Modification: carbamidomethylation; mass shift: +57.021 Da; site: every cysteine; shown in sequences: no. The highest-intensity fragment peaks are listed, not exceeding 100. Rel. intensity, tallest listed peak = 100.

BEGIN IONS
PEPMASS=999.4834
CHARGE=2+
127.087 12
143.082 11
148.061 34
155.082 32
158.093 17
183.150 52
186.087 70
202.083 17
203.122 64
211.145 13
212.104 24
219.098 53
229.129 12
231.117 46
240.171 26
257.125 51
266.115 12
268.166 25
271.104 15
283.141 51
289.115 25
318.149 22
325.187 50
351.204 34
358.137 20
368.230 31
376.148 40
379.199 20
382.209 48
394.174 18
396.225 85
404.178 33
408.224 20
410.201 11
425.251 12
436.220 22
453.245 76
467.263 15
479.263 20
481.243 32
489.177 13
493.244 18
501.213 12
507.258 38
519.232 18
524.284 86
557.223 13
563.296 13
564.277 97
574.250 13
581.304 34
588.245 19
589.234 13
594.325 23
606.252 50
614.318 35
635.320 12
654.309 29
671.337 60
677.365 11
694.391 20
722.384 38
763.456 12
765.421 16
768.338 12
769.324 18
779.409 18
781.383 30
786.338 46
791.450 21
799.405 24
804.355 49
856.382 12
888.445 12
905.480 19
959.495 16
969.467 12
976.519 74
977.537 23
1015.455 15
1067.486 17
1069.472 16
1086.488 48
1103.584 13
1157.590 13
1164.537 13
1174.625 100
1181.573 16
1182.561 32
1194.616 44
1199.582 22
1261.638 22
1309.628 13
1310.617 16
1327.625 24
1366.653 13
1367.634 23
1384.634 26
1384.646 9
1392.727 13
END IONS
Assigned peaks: 148.061 y1 +E; 219.098 y2 +A; 404.178 y4 +NA; 614.318 y6 +PI; 671.337 y7 +G; 799.405 y8 +Q; 1194.616 y12; 1392.727 y14 +PT; 231.117 b2 +MV; 318.149 b3 +S; 519.232 b5 +SN; 606.252 b6 +S; 804.355 b8 +PT; 1015.455 b10 +PN; 1086.488 b11 +A; 1199.582 b12 +L; 1327.625 b13 +Q; 1384.646 b14 +G; 654.309 y7-NH3; 781.383 y8-H2O; 501.213 b5-H2O; 588.245 b6-H2O; 589.234 b6-NH3; 786.338 b8-H2O; 1069.472 b11-NH3; 1181.573 b12-H2O; 1182.561 b12-NH3; 1309.628 b13-H2O; 1310.617 b13-NH3; 1366.653 b14-H2O; 1367.634 b14-NH3; 203.122 a2; 257.125 internal NAA; 268.166 internal GPI; 271.104 internal SSN-H2O; 283.141 internal PNA; 289.115 internal SSN; 325.187 internal PIN; 376.148 internal SSNS; 382.209 internal GPIN; 396.225 internal PNAL; 410.201 internal PTPN; 467.263 internal PINAA; 481.243 internal PTPNA; 524.284 internal PNALQ; 581.304 internal PNALQG; 594.325 internal PTPNAL
First choice: MVSSNSPTPNALQGPINAAE
Chance of being right: 0.99
PTMs: none
Theoretical neutral mass: 1996.9524 Da
Share of listed intensity explained: 54%
Order taken from the database: M1-V2, S4-N5, P7-T8, P9-N10, P15-I16, N17-A18

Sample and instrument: The study covers Spodoptera frugiperda and Trichoplusia ni. Sample conditions: strain: High Five; material: cells; extract: tryptic peptides, high pH reversed-phase prefractionated; method: MaxQuant Andromeda peak list, HCD FTMS. Digestion enzyme: trypsin. Peaks come from MaxQuant's processed lists, in which most multiply charged fragments are given as 1+.